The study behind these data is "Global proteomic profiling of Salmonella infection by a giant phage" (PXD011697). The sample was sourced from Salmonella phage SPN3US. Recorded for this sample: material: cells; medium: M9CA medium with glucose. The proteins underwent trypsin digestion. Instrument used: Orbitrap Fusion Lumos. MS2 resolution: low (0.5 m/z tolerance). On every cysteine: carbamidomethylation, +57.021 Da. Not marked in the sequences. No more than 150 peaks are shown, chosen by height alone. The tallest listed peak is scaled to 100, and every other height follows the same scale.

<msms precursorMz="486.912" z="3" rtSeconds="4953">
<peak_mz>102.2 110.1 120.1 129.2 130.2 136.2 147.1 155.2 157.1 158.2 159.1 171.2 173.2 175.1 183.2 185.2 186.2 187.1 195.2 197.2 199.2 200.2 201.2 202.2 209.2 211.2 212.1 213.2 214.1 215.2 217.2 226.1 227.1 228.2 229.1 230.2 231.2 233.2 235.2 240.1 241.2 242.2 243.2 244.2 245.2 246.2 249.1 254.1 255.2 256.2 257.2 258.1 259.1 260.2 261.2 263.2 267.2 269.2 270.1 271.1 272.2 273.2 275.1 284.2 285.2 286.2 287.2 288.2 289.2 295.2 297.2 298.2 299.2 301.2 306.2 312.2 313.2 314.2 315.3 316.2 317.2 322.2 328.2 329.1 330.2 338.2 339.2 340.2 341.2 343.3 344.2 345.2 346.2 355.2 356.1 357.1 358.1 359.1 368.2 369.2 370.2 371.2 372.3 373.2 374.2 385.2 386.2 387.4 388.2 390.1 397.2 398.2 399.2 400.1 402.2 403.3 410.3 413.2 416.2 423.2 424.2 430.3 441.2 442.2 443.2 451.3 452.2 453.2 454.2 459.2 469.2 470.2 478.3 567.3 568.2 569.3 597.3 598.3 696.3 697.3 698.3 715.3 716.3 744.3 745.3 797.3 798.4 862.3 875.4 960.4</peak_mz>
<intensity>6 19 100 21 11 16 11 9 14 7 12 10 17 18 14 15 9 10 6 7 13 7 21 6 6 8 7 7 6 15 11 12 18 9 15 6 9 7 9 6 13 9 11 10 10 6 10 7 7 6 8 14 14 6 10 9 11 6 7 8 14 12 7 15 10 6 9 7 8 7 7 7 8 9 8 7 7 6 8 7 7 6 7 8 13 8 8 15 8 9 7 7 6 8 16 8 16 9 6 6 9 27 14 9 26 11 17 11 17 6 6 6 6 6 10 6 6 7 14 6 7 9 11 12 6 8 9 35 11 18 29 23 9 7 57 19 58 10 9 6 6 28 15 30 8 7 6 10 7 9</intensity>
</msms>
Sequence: TRIPEFFDFMR, probability 0.99
Modifications: none
Calculated monoisotopic mass: 1457.7126 Da
Intensity explained: 29%
Bonds covered: 8 of 10
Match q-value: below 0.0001
Observed mass: 1457.714 Da
Fragment matches: imm(F) 120.1; y1 175.1; b2-H2O 240.1; b2-NH3 241.2; b2 258.1; b5^2 299.2; y2 306.2; a3 343.3; y5^2 358.1; b3 371.2; b4-NH3 451.3; y3 453.2; y3 13C 454.2; y4 568.2; y4 13C 569.3; b5 597.3; b5 13C 598.3; y5 715.3; y5 13C 716.3; b6 744.3; b6 13C 745.3; y6 862.3